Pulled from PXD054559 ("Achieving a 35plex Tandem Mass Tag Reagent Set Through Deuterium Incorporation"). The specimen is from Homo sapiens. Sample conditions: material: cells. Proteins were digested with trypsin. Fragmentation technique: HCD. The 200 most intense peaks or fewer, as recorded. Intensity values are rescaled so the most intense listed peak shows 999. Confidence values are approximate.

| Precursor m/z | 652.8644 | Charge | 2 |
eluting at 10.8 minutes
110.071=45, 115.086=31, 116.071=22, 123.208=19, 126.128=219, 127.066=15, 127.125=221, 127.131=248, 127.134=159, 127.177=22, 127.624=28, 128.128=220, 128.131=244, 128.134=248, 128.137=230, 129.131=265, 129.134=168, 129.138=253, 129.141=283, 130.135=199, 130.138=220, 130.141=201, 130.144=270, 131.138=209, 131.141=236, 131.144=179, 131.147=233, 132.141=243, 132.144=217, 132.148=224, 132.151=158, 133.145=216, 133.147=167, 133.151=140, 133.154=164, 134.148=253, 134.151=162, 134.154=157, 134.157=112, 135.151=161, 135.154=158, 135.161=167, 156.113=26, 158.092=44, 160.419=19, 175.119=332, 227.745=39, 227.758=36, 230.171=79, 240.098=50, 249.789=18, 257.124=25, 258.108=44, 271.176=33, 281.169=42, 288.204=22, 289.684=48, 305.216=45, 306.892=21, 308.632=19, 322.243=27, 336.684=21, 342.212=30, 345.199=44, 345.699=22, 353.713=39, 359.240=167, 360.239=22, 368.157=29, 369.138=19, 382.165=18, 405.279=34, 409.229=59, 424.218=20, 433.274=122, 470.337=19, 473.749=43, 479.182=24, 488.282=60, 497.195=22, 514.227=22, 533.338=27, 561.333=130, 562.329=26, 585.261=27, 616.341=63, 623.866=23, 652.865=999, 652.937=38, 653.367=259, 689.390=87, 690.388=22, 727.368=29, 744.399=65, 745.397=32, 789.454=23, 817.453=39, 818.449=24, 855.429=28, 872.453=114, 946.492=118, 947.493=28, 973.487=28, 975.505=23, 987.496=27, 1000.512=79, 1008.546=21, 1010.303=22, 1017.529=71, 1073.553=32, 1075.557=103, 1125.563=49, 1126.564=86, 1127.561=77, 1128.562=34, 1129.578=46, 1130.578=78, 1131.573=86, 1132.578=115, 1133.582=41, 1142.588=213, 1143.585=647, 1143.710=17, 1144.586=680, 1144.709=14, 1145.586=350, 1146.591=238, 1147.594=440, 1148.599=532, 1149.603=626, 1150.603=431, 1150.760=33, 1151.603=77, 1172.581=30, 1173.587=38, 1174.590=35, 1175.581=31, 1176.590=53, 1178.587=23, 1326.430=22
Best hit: (tmtpro)-QQQQEALR, 99%
Formula: C48[13C]7H94N16[15N]2O18 | Precursor error: -2.0 ppm | Explained intensity: 61% | Backbone bonds with an ion: 7 of 7 | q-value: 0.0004 | From protein: GRB10-interacting GYF protein 2 (GIGYF2, Q6Y7W6) | Order not fixed by the main ion series: none
Fragment annotation:
y1	175.119
y2	288.204
y3	359.240
y4	488.282
y5	616.341
y6	744.399
y7	872.453
b1	433.274
b2	561.333
b3	689.390
b4	817.453
b5	946.492
b6	1017.529
y1-NH3	158.092
y2-NH3	271.176
y3-NH3	342.212
y6-NH3	727.368
y7-NH3	855.429
b6-NH3	1000.512
a1	405.279
a2	533.338
a4	789.454
p++	652.865
int QQQE	514.227
cleaved tag	305.216
reporter ion	126.128
reporter ion	127.125
reporter ion	127.131
reporter ion	127.134
reporter ion	128.128
reporter ion	128.131
reporter ion	128.134
reporter ion	128.137
reporter ion	129.131
reporter ion	129.134
reporter ion	129.138
reporter ion	129.141
reporter ion	130.135
reporter ion	130.138
reporter ion	130.141
reporter ion	130.144
reporter ion	131.138
reporter ion	131.141
reporter ion	131.144
reporter ion	131.147
reporter ion	132.141
reporter ion	132.144
reporter ion	132.148
reporter ion	132.151
reporter ion	133.145
reporter ion	133.147
reporter ion	133.151
reporter ion	133.154
reporter ion	134.148
reporter ion	134.151
reporter ion	134.154
reporter ion	134.157
reporter ion	135.151
reporter ion	135.154
reporter ion	135.161
p++ iso1	653.367
b3 iso1	690.388
y6 iso1	745.397
b4 iso1	818.449
b5 iso1	947.493